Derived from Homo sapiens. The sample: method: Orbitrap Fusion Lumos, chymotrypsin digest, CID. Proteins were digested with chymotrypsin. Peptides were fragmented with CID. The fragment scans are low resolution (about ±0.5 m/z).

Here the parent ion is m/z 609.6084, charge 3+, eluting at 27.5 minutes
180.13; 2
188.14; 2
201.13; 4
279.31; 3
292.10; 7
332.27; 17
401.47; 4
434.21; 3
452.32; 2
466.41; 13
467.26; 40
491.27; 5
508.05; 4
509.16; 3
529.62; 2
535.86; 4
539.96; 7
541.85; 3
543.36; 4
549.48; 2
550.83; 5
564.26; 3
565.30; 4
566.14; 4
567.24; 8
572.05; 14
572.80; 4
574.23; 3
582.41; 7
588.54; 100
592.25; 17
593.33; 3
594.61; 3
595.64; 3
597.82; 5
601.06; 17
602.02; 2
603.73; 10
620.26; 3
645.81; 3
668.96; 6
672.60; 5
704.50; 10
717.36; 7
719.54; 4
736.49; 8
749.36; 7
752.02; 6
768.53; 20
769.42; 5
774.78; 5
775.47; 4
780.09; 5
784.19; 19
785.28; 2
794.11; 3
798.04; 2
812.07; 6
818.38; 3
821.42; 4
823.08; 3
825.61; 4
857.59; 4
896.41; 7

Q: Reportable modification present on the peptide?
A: Reportable modification: yes; oxidation on M2 and oxidation on M4.

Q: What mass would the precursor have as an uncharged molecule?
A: Result 1825.803 Da; calc: (m/z − 1.00728) × 3.

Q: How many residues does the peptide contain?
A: 14 residues in total.

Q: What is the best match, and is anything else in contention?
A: IM[Oxidation]EM[Oxidation]KHEFEEAKSW, probability 0.99

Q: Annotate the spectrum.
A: y2 292.10; y4 491.27; y5 620.26; y6 749.36; y7 896.41; y12²⁺ 784.19; y13³⁺ 572.05; b7²⁺ 466.41; b11²⁺ 704.50; b12²⁺ 768.53; precursor-H2O³⁺ 603.73